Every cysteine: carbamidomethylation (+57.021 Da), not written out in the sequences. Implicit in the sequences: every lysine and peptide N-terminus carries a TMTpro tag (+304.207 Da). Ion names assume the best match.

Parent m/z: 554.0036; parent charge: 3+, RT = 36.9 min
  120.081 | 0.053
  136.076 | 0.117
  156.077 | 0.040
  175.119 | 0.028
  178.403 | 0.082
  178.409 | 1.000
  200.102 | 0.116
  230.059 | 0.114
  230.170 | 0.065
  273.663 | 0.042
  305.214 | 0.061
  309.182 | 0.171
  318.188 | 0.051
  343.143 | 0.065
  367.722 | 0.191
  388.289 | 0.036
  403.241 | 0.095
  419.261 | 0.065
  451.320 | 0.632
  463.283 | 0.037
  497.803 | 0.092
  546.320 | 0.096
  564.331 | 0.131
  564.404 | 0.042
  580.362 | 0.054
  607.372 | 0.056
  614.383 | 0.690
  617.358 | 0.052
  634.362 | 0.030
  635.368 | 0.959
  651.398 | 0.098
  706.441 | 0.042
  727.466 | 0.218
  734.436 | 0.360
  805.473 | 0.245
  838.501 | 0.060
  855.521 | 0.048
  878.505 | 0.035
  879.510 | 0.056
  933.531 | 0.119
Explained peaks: 451.320 y1, 614.383 y2, 727.466 y3, 855.521 y4, 463.283 b2, 564.331 b3, 635.368 b4, 734.436 b5, 805.473 b6, 933.531 b7, 838.501 y4-NH3, 546.320 b3-H2O, 617.358 b4-H2O, 607.372 a4, 706.441 a5, 200.102 internal-AQ, 136.076 Y immonium, 305.214 intact tag
Ranked matches:
  SATAVAQLYK [confident, 99%]
PTMs: only the fixed ones
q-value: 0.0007
Neutral mass: 1658.989 Da

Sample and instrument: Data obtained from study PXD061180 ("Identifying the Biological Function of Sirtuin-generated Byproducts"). The sample analysed here came from Homo sapiens. Sample conditions: strain: HCT116; material: cell lysate; extract: soluble fraction after 48-58 °C heat gradient; multiplexed treatments: water control, O-acetyl-ADP-ribose, ADP-ribose, nicotinamide, NAD, AMP (1 mM each). Proteins were cut into peptides with trypsin. Instrument = Orbitrap Fusion Lumos; fragmentation = HCD.